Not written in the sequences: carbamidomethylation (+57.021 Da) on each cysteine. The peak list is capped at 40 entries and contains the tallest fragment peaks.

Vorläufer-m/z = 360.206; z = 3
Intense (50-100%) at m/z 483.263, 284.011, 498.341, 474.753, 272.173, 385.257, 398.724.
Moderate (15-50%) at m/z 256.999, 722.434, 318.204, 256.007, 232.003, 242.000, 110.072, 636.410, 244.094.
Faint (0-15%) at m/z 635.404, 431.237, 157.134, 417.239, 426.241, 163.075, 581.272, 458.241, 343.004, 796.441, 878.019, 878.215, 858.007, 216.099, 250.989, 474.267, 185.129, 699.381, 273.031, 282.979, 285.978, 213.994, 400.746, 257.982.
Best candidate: LNESHLLPR
Probability: 99%
Modifications: none; Chemical formula: C47H79N15O14; From protein: Septin-12 (SEPTIN12, Q8IYM1); Location: 315-323; Organism: Homo sapiens; Precursor neutral mass: 1077.596 Da
Fragment assignments:
272.173  y2 +PR
385.257  y3 +L
498.341  y4 +L
635.404  y5 +H
318.204  y5 2+
722.434  y6 +S
426.241  y7 2+ +E
483.263  y8 2+ +N
581.272  b5
417.239  y7-H2O 2+
474.753  y8-NH3 2+
216.099  internal NE-CO
244.094  internal NE
110.072  imm. H

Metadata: The sample was sourced from Homo sapiens. Proteins were subjected to digestion with trypsin. Fragmentation = HCD.